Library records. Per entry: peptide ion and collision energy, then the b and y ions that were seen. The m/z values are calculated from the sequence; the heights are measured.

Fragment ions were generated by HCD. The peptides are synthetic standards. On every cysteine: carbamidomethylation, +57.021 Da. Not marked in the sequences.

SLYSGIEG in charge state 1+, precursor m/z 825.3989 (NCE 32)
201.123 (999) <b2>
205.082 (564) <y2>
318.166 (259) <y3>
364.187 (858) <b3>
451.219 (235) <b4>
462.219 (482) <y5>
508.240 (846) <b5>
621.324 (317) <b6>
625.283 (153) <y6>

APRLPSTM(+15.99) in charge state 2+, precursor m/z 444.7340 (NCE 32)
166.053 (999) <y1>
169.097 (30) <b2>
219.645 (30) <b4^2+>
267.101 (290) <y2>
268.171 (70) <b5^2+>
325.198 (280) <b3>
354.133 (20) <y3>
409.215 (50) <y7^2+>
438.282 (430) <b4>
451.186 (90) <y4>
535.335 (90) <b5>
564.270 (30) <y5>
622.367 (320) <b6>
720.371 (80) <y6>
723.415 (280) <b7>
817.424 (90) <y7>

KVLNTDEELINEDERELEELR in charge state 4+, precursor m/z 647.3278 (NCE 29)
175.119 (50) <y1>
228.171 (20) <b2>
288.203 (110) <y2>
341.255 (40) <b3>
417.246 (30) <y3>
455.298 (20) <b4>
465.232 (20) <b8^2+>
472.762 (30) <y7^2+>
477.895 (10) <y11^3+>
515.590 (20) <y12^3+>
521.774 (10) <b9^2+>
537.283 (150) <y8^2+>
546.288 (20) <y4>
556.345 (20) <b5>
594.796 (90) <y9^2+>
639.313 (10) <y15^3+>
659.318 (140) <y10^2+>
671.372 (80) <b6>
716.339 (999) <y11^2+>
772.881 (599) <y12^2+>
788.415 (10) <y6>
800.415 (100) <b7>
829.423 (190) <y13^2+>
893.945 (80) <y14^2+>
929.457 (250) <b8>
958.466 (30) <y15^2+>
1042.542 (180) <b9>

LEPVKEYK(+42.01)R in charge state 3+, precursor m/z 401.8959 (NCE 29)
175.119 (130) <y1>
243.134 (270) <b2>
254.648 (10) <y3^2+>
345.224 (60) <y2>
383.216 (380) <y5^2+>
432.751 (200) <y6^2+>
481.277 (749) <y7^2+>
508.288 (250) <y3>
637.330 (599) <y4>
765.425 (999) <y5>
864.494 (260) <y6>

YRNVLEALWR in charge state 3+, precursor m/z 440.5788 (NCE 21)
175.119 (80) <y1>
237.645 (80) <y3^2+>
267.145 (200) <b4^2+>
273.163 (60) <y4^2+>
323.687 (90) <b5^2+>
337.685 (20) <y5^2+>
361.198 (410) <y2>
388.208 (100) <b6^2+>
394.227 (30) <y6^2+>
423.727 (70) <b7^2+>
434.215 (130) <b3>
474.282 (340) <y3>
533.283 (949) <b4>
545.319 (659) <y4>
646.367 (290) <b5>
674.362 (999) <y5>
775.410 (160) <b6>
787.446 (60) <y6>
846.447 (110) <b7>

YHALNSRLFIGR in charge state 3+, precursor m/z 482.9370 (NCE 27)
175.119 (10) <y1>
301.130 (330) <b2>
372.167 (40) <b3>
481.780 (40) <y8^2+>
492.293 (10) <y4>
538.322 (160) <y9^2+>
573.841 (999) <y10^2+>
605.377 (10) <y5>
642.370 (70) <y11^2+>

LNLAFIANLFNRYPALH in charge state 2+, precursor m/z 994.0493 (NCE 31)
156.077 (999) <y1>
228.134 (460) <b2>
269.161 (190) <y2>
340.198 (30) <y3>
341.218 (280) <b3>
412.255 (160) <b4>
437.251 (200) <y4>
559.324 (120) <b5>
600.314 (50) <y5>
658.349 (30) <y11^2+>
672.408 (20) <b6>
694.396 (10) <b12^2+>
714.891 (10) <y12^2+>
756.415 (50) <y6>
788.425 (30) <y13^2+>
823.944 (40) <y14^2+>
824.454 (30) <b14^2+>
857.488 (30) <b8>
859.972 (60) <b15^2+>
870.458 (60) <y7>
880.486 (40) <y15^2+>
970.572 (20) <b9>
1017.526 (110) <y8>
1130.611 (60) <y9>
1244.653 (130) <y10>
1315.691 (230) <y11>
1387.784 (70) <b12>
1428.775 (110) <y12>
1550.848 (30) <b13>
1575.843 (70) <y13>
1646.880 (40) <y14>
1647.901 (40) <b14>
1718.938 (20) <b15>
1832.022 (40) <b16>

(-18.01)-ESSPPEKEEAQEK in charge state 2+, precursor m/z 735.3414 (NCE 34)
147.113 (210) <y1>
276.155 (200) <y2>
286.103 (20) <b3>
369.177 (20) <b7^2+>
383.156 (140) <b4>
404.214 (60) <y3>
431.219 (10) <y7^2+>
475.251 (170) <y4>
480.209 (30) <b5>
498.219 (20) <b9^2+>
533.738 (10) <b10^2+>
544.267 (230) <y9^2+>
592.793 (999) <y10^2+>
604.294 (110) <y5>
609.251 (40) <b6>
636.309 (60) <y11^2+>
733.336 (160) <y6>
861.431 (180) <y7>
866.389 (90) <b8>
990.474 (90) <y8>
995.432 (110) <b9>
1066.469 (60) <b10>
1087.527 (440) <y9>
1184.579 (60) <y10>
1194.527 (40) <b11>
1323.570 (20) <b12>

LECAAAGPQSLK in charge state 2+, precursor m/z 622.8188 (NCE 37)
147.113 (180) <y1>
243.134 (559) <b2>
260.197 (70) <y2>
315.184 (20) <y6^2+>
347.229 (370) <y3>
403.165 (270) <b3>
474.202 (30) <b4>
475.287 (30) <y4>
501.755 (10) <y10^2+>
545.239 (30) <b5>
572.340 (509) <y5>
629.362 (999) <y6>
700.399 (849) <y7>
771.436 (869) <y8>
842.473 (500) <y9>
1002.504 (350) <y10>
1131.546 (40) <y11>